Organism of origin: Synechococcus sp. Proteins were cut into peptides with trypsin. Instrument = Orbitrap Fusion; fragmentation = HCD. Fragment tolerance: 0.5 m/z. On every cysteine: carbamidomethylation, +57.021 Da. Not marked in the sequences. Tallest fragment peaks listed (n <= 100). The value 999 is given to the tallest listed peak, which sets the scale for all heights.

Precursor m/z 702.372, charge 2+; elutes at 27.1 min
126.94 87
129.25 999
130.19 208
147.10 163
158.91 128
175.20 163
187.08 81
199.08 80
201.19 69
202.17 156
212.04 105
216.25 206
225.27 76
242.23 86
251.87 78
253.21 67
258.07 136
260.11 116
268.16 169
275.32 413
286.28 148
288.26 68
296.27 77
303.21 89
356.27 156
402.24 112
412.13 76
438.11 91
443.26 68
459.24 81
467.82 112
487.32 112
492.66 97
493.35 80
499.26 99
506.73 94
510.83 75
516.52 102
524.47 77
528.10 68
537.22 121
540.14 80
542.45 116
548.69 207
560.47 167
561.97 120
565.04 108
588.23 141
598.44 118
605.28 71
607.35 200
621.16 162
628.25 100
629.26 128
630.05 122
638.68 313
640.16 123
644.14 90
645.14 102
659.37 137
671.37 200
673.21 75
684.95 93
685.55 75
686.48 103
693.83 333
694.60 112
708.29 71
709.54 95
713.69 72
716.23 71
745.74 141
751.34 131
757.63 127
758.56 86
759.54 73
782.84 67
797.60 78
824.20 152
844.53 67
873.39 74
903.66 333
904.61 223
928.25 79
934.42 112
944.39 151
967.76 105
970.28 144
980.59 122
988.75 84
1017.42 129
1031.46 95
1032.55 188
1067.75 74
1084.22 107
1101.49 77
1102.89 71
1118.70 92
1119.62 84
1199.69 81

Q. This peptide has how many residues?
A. Residue count: 13.

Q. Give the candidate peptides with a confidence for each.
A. EGVSKDEAEALKK [confident]

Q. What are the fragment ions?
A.
129.25  y1-H2O
147.10  y1
187.08  b2
268.16  b3-H2O
275.32  y2
286.28  b3
459.24  y4
516.52  y9++
598.44  b6-H2O
659.37  y6
693.83  parent-H2O++
903.66  y8
904.61  y8 iso1
1118.70  y10

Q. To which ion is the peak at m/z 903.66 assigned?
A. The signal at m/z 903.66 corresponds to y8, namely the last 8 residues (DEAEALKK), charge 1+.

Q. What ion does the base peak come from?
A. At m/z 129.25: y1-H2O, corresponding to the last residue (K), charge 1+ after loss of water.

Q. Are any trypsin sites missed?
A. 2, on the C-terminal side of K5 and K12.

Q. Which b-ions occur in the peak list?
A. b2 and b3.